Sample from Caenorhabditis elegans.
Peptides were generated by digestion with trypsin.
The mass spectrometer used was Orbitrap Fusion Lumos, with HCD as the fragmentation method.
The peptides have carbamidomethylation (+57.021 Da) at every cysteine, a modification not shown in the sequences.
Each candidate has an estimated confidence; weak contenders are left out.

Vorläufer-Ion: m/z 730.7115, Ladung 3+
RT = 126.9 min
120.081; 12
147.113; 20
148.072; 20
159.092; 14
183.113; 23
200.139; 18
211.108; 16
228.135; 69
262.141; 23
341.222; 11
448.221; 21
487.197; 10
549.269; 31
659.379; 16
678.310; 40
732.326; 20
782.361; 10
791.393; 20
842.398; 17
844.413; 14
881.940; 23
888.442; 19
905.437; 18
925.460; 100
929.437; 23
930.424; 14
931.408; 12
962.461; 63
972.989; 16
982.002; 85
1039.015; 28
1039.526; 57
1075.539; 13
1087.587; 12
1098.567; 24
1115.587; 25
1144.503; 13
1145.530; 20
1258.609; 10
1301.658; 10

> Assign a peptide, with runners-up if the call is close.
LNLSTRPEGFLGNIETWDK (confidence 99%)

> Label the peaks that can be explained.
ion	m/z
Imm-F	120.081
y1	147.113
Imm-W	159.092
a2	200.139
b2-NH3	211.108
b2	228.135
y2	262.141
b3	341.222
y3	448.221
y4	549.269
y5	678.310
y6	791.393
y15++	881.940
y7	905.437
y16++	925.460
y8	962.461
y17-H2O++	972.989
y17++	982.002
y18++	1039.015
y18++ isotope	1039.526
y9	1075.539
a10	1087.587
b10-NH3	1098.567
b10	1115.587

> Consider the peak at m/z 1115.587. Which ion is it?
Ion: b10. m/z: 1115.587. Corresponds to the first 10 residues (LNLSTRPEGF), charge 1+.

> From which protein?
Threonine--tRNA ligase, cytoplasmic (tars-1, P52709), residues 496 to 514.